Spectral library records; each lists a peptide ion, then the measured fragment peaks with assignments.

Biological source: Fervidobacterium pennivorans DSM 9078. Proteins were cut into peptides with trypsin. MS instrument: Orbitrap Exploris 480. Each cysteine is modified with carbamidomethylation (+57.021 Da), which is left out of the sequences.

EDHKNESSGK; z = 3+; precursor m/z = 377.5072
x: 129.102, y: 100.0, assignment: y1-H2O
x: 130.050, y: 4.5
x: 130.087, y: 47.1, assignment: y1-NH3
x: 147.113, y: 41.4, assignment: y1
x: 164.955, y: 4.8
x: 175.120, y: 16.1
x: 181.061, y: 15.1
x: 186.123, y: 10.3, assignment: y2-H2O
x: 189.602, y: 5.0, assignment: y4^2+
x: 195.088, y: 6.0
x: 199.072, y: 10.0
x: 204.134, y: 35.6, assignment: y2
x: 209.104, y: 6.4
x: 217.083, y: 7.4, assignment: a2
x: 226.553, y: 63.6
x: 227.066, y: 14.9, assignment: b2-H2O
x: 230.095, y: 7.2
x: 246.614, y: 4.7, assignment: b4-H2O^2+
x: 253.093, y: 9.2
x: 268.133, y: 5.1
x: 272.120, y: 7.2
x: 273.156, y: 4.9, assignment: y3-H2O
x: 281.126, y: 9.0
x: 286.116, y: 4.5
x: 290.478, y: 6.5
x: 291.168, y: 36.8, assignment: y3
x: 294.632, y: 4.8
x: 295.123, y: 17.6
x: 296.150, y: 8.3, assignment: y8^3+
x: 303.638, y: 7.3, assignment: b5-H2O^2+
x: 317.196, y: 6.1
x: 323.916, y: 4.5
x: 324.640, y: 5.3
x: 336.131, y: 9.5
x: 336.640, y: 18.2
x: 343.155, y: 9.3
x: 345.646, y: 7.4
x: 346.555, y: 4.5
x: 354.159, y: 15.4
x: 359.151, y: 9.6
x: 359.646, y: 9.8
x: 359.829, y: 7.0
x: 361.157, y: 7.8
x: 364.125, y: 23.6, assignment: b3-H2O
x: 365.502, y: 17.5
x: 365.829, y: 22.6
x: 368.160, y: 6.3, assignment: b6-H2O^2+
x: 371.505, y: 35.6, assignment: precursor-H2O^3+
x: 380.160, y: 5.2
x: 388.670, y: 5.6
x: 389.165, y: 6.4
x: 397.678, y: 5.7
x: 408.666, y: 5.7
x: 411.672, y: 7.0, assignment: b7-H2O^2+
x: 428.675, y: 6.1
x: 437.178, y: 6.1
x: 443.721, y: 15.6, assignment: y8^2+
x: 456.687, y: 5.3
x: 474.698, y: 6.4
x: 483.702, y: 6.5, assignment: b9-H2O^2+
x: 489.232, y: 6.4, assignment: y5-H2O
x: 492.220, y: 10.3, assignment: b4-H2O
x: 492.709, y: 9.0, assignment: b9^2+
x: 501.237, y: 6.4, assignment: y9^2+
x: 507.239, y: 11.8, assignment: y5
x: 548.246, y: 16.7
x: 589.241, y: 8.9
x: 621.287, y: 12.3, assignment: y6
x: 749.386, y: 5.7, assignment: y7
x: 1168.631, y: 4.4
Est. probability: 0.99

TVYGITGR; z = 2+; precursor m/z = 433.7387
x: 120.080, y: 9.9
x: 128.107, y: 4.3
x: 129.065, y: 3.3
x: 129.102, y: 28.0
x: 130.065, y: 7.9
x: 130.086, y: 7.8
x: 136.075, y: 29.4, assignment: immonium Y
x: 143.080, y: 2.6
x: 143.117, y: 9.3
x: 147.044, y: 1.7
x: 147.112, y: 19.9
x: 158.092, y: 6.0, assignment: y1-NH3
x: 159.078, y: 3.7
x: 159.092, y: 3.3
x: 159.111, y: 4.2
x: 171.112, y: 4.5
x: 171.149, y: 44.3
x: 173.128, y: 100.0, assignment: a2
x: 175.086, y: 1.6
x: 175.118, y: 12.0, assignment: y1
x: 183.149, y: 1.9
x: 185.164, y: 1.8
x: 186.123, y: 5.6
x: 187.087, y: 2.2
x: 187.107, y: 6.0
x: 197.127, y: 1.6
x: 199.143, y: 8.3
x: 199.179, y: 6.1
x: 201.123, y: 20.4, assignment: b2
x: 215.113, y: 3.4, assignment: y2-NH3
x: 215.139, y: 2.0
x: 221.091, y: 9.8
x: 223.107, y: 3.1
x: 226.119, y: 1.5
x: 226.559, y: 7.7
x: 227.174, y: 1.6
x: 230.149, y: 3.0
x: 232.140, y: 3.1, assignment: y2
x: 239.112, y: 3.0
x: 246.155, y: 6.7
x: 248.159, y: 12.3
x: 249.097, y: 2.0
x: 251.101, y: 2.1
x: 256.615, y: 2.0
x: 260.139, y: 10.9
x: 260.196, y: 2.4
x: 267.108, y: 10.3
x: 272.160, y: 2.2, assignment: GIT internal
x: 283.621, y: 2.2
x: 288.133, y: 8.6
x: 301.185, y: 2.5
x: 308.122, y: 9.1
x: 316.160, y: 7.4, assignment: y3-NH3
x: 320.163, y: 1.4
x: 329.156, y: 2.5
x: 333.188, y: 9.7, assignment: y3
x: 334.181, y: 1.5
x: 336.128, y: 1.8
x: 346.185, y: 4.2
x: 354.137, y: 3.5
x: 372.224, y: 5.7
x: 393.212, y: 1.7, assignment: a4
x: 417.217, y: 7.1
x: 418.269, y: 6.2
x: 419.255, y: 2.1
x: 421.205, y: 2.4, assignment: b4
x: 443.259, y: 1.5
x: 446.269, y: 4.1, assignment: y4
x: 457.216, y: 1.6
x: 474.240, y: 20.8
x: 475.237, y: 5.2
x: 482.200, y: 3.1
x: 503.292, y: 25.7, assignment: y5
x: 540.220, y: 2.8
x: 557.283, y: 2.1
x: 575.288, y: 20.8
x: 581.329, y: 3.5
x: 583.254, y: 2.1
x: 585.278, y: 3.8
x: 593.249, y: 2.5
x: 599.347, y: 5.2
x: 605.323, y: 1.7
x: 611.255, y: 10.4
x: 616.342, y: 2.2
x: 622.324, y: 1.6
x: 638.288, y: 3.2
x: 639.292, y: 3.3
x: 649.332, y: 2.4, assignment: y6-NH3
x: 650.341, y: 2.5
x: 666.354, y: 74.2, assignment: y6
x: 668.358, y: 35.3
x: 678.359, y: 2.4
x: 688.370, y: 3.0
x: 698.418, y: 3.4
x: 724.344, y: 1.6
x: 736.361, y: 3.8
x: 737.366, y: 4.1
x: 741.398, y: 1.6
x: 765.421, y: 1.7, assignment: y7
x: 767.427, y: 8.1
Est. probability: 0.99

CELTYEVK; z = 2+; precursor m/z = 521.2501
x: 120.081, y: 6.2
x: 127.087, y: 8.2
x: 129.066, y: 4.3
x: 129.102, y: 29.5, assignment: y1-H2O
x: 130.086, y: 15.6, assignment: y1-NH3
x: 133.043, y: 29.8, assignment: a1
x: 136.076, y: 16.3, assignment: immonium Y
x: 141.102, y: 4.8
x: 143.118, y: 15.0
x: 144.011, y: 6.3
x: 147.113, y: 29.8, assignment: y1
x: 155.081, y: 12.1
x: 158.092, y: 4.5
x: 161.038, y: 5.1
x: 169.097, y: 12.2
x: 169.133, y: 7.3
x: 171.076, y: 8.0
x: 171.113, y: 27.0
x: 173.129, y: 5.2
x: 174.087, y: 8.6
x: 175.119, y: 32.1
x: 179.048, y: 4.3
x: 185.128, y: 5.2
x: 187.071, y: 7.9
x: 197.128, y: 12.2
x: 199.053, y: 11.4
x: 199.072, y: 10.1
x: 202.082, y: 7.8
x: 215.139, y: 6.6
x: 226.119, y: 15.7
x: 227.046, y: 4.7
x: 234.145, y: 6.1
x: 237.123, y: 5.1
x: 244.098, y: 8.0
x: 246.181, y: 24.4, assignment: y2
x: 262.086, y: 33.8, assignment: a2
x: 265.118, y: 7.6
x: 266.115, y: 6.3
x: 268.166, y: 8.1
x: 273.054, y: 4.7
x: 290.080, y: 28.4, assignment: b2
x: 293.113, y: 11.1
x: 297.155, y: 6.1
x: 297.193, y: 9.2
x: 309.155, y: 5.0
x: 325.187, y: 6.5
x: 337.149, y: 6.9
x: 339.204, y: 9.4
x: 347.229, y: 4.3
x: 357.219, y: 6.7
x: 357.716, y: 13.7
x: 375.223, y: 6.3, assignment: y3
x: 380.144, y: 5.5
x: 386.227, y: 20.3
x: 394.163, y: 13.2, assignment: TYE internal
x: 396.224, y: 5.5
x: 403.164, y: 5.7, assignment: b3
x: 403.230, y: 4.8
x: 412.182, y: 4.6
x: 417.257, y: 4.2
x: 435.763, y: 4.3
x: 465.246, y: 4.4
x: 471.283, y: 6.7
x: 483.259, y: 6.6
x: 493.235, y: 11.9
x: 495.295, y: 4.2
x: 507.247, y: 10.4, assignment: ELTY internal
x: 511.251, y: 6.6
x: 518.305, y: 21.8
x: 525.265, y: 7.5
x: 538.288, y: 10.7, assignment: y4
x: 564.277, y: 4.5
x: 582.288, y: 5.2
x: 586.330, y: 6.6
x: 604.859, y: 7.3
x: 606.320, y: 4.5
x: 617.375, y: 10.6
x: 624.336, y: 8.5
x: 633.369, y: 9.5
x: 639.330, y: 32.3, assignment: y5
x: 643.353, y: 12.1
x: 644.337, y: 7.8
x: 661.314, y: 6.0
x: 677.365, y: 4.2
x: 695.373, y: 8.1
x: 714.426, y: 40.9
x: 726.381, y: 23.8
x: 727.369, y: 8.2
x: 742.420, y: 5.8
x: 752.416, y: 31.0, assignment: y6
x: 771.447, y: 100.0
x: 813.457, y: 8.5
x: 839.449, y: 5.6
x: 863.453, y: 4.6, assignment: y7-H2O
x: 867.420, y: 19.7
x: 870.515, y: 50.8
x: 881.463, y: 7.7, assignment: y7
x: 885.430, y: 4.7
x: 941.552, y: 90.2
x: 1040.620, y: 21.2
Est. probability: 0.99